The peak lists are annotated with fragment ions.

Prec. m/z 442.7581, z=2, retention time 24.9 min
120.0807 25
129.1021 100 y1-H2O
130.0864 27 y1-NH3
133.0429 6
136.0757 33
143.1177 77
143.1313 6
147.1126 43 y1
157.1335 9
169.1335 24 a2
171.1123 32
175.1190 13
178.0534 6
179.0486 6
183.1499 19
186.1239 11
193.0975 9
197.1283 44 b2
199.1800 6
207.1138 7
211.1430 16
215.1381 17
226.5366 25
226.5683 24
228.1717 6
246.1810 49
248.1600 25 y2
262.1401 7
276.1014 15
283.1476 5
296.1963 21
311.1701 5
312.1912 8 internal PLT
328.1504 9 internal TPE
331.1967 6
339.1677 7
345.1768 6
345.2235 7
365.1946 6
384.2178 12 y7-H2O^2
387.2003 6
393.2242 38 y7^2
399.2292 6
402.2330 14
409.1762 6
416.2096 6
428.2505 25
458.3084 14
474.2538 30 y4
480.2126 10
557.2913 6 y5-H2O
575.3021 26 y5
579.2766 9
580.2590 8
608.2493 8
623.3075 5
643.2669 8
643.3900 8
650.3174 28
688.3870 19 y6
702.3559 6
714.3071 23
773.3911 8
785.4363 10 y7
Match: VPLTPETK
How sure: near certain, 99%
PTMs: none; Monoisotopic mass: 883.5015 Da; Share of listed intensity explained: 38%; Source protein: Phosphoglycerate dehydrogenase-like oxidoreductase (Ferpe_0341, H9UAD9); Protein positions: 198-205; Neutral mass: 883.502 Da; Specificity: one end was not made by the enzyme

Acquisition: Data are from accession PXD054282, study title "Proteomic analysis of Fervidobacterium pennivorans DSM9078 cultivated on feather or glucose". Biological source: Fervidobacterium pennivorans DSM 9078. The sample: strain: DSM 9078; genome: CP003260. Digestion: trypsin. Instrument = Orbitrap Exploris 480.